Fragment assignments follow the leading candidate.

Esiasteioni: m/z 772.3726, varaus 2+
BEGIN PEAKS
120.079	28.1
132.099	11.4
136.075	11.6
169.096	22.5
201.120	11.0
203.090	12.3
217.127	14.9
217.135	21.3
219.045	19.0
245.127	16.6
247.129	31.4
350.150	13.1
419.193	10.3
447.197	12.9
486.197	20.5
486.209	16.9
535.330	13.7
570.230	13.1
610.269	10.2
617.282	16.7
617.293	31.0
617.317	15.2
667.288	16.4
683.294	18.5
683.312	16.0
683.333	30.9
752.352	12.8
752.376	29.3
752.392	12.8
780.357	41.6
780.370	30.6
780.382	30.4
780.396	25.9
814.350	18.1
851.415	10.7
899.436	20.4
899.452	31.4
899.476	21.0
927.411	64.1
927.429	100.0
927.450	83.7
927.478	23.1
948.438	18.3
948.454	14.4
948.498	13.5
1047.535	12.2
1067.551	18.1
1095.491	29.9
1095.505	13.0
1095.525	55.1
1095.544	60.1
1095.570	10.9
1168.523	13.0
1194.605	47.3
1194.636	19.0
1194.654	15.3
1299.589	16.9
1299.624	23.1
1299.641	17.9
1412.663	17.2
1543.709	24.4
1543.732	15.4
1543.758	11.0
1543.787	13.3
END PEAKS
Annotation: y(1) (132.099); y(2) (247.129); y(6) (617.293); y(12) (1299.589); b(2) (245.127); b(7) (814.350); b(8) (927.429); b(10) (1095.525); b(11) (1194.605); b(13) (1412.663); a(2) (217.135); a(8) (899.436); precursor (1543.732); PDH internal (350.150); PPDH internal (447.197); PAVCD internal (486.197); PDHYG internal (570.230); PPDHY internal (610.269); PPDHYG internal (667.288); PDHYGL internal (683.312); imm. F (120.079); imm. Y (136.075)
Best match: FPPDHYGLPAVCDL
Estimated probability: 0.99
Modifications: none | Elemental formula: C72H102N16O20S | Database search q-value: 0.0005 | From protein: Nuclear receptor coactivator 4 (NCOA4, Q13772) | Location: 580-593 | Residues the ladder does not order: F1-P2, P3-G7, P9-A10

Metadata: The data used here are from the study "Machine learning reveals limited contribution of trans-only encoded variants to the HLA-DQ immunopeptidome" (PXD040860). The sample comes from Homo sapiens. The sample: run type: fraction series; strain: IHW09090; material: HLA-homozygous B lymphoblastoid cells; medium: RPMI with 15% fetal bovine serum and sodium pyruvate; extract: HLA-DQ-bound peptides (SPVL3 antibody affinity eluate); fraction: RP-HPLC fraction 25. Undigested sample; no protease applied. Instrument of acquisition: TripleTOF 5600.